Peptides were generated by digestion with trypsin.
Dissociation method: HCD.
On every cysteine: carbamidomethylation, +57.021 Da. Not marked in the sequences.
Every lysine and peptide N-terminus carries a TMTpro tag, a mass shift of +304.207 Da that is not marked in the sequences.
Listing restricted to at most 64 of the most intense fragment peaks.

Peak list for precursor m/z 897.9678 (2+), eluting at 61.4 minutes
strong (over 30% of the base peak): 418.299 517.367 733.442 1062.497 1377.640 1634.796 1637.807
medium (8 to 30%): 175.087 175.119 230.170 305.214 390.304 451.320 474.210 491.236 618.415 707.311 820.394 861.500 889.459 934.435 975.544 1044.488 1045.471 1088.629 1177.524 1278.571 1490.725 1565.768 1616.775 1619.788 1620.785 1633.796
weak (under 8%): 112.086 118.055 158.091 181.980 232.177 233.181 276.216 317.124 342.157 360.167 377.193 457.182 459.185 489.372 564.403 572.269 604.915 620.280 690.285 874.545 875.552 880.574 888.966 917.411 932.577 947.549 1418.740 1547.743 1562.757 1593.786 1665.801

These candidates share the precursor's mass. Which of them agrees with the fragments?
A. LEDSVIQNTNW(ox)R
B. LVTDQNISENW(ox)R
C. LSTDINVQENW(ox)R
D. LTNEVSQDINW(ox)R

It is B, LVTDQNISENW(ox)R. Series b and y, matched ions: 6 for A, 19 for B, 7 for C and 8 for D.

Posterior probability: 90%
Peak annotations: y1 at 175.119, y2 at 377.193, y3 at 491.236, y4 at 620.280, y5 at 707.311, y6 at 820.394, y7 at 934.435, y8 at 1062.497, y9 at 1177.524, y10 at 1278.571, y11 at 1377.640, b1 at 418.299, b2 at 517.367, b3 at 618.415, b4 at 733.442, b5 at 861.500, b6 at 975.544, b7 at 1088.629, b10 at 1418.740, y1-NH3 at 158.091, y2-NH3 at 360.167, y3-NH3 at 474.210, y5-NH3 at 690.285, y7-NH3 at 917.411, y8-H2O at 1044.488, y8-NH3 at 1045.471, a1 at 390.304, a2 at 489.372, a6 at 947.549, parent-H2O++ at 888.966, parent-NH3++ at 889.459, int NW(ox) at 317.124, int TDQN at 459.185, imm R-NH3 at 112.086, tag ion at 305.214